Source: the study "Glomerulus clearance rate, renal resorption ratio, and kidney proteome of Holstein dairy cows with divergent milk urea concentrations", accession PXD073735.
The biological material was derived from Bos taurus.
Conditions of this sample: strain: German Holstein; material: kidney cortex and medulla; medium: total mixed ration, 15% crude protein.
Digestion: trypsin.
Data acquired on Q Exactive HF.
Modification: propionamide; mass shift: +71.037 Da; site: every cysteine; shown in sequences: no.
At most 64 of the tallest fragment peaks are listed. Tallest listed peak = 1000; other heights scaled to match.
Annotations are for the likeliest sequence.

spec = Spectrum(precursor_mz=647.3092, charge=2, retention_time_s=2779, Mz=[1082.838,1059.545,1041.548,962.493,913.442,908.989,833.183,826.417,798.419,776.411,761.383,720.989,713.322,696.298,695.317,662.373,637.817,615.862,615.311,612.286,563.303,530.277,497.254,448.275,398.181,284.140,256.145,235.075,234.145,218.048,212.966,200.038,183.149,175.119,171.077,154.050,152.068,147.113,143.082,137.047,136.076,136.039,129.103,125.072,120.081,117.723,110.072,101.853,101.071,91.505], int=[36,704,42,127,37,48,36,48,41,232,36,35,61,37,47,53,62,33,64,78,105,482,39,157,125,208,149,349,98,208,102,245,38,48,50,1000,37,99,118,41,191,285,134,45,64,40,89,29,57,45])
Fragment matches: y1+ +K 147.113, y2+ +S 234.145, y4+ +TL 448.275, y5+ +D 563.303, y6+ +V 662.373, y7+ +N 776.411, y8+ +W 962.493, y9+ +P 1059.545, y9++ 530.277, b2+ +SM[+15.9949] 235.075, y1-H2O+ 129.103, b2-CH4SO+ 171.077, precursor-CH4SO++ 615.311, internal-PWN 398.181, internal-PWNV 497.254, internal-PWNVDT 713.322
Call: SM[+15.9949]PWNVDTLSK (prob. 0.99)
Modified residues: oxidation on M2
Precursor error: -2.5 ppm
Explained intensity: 44%
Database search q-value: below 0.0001
Source protein: Hsp90 co-chaperone Cdc37 (CDC37, Q5EAC6)
Protein positions: 113-123
Order not shown by the fragments: S1-M2, T8-L9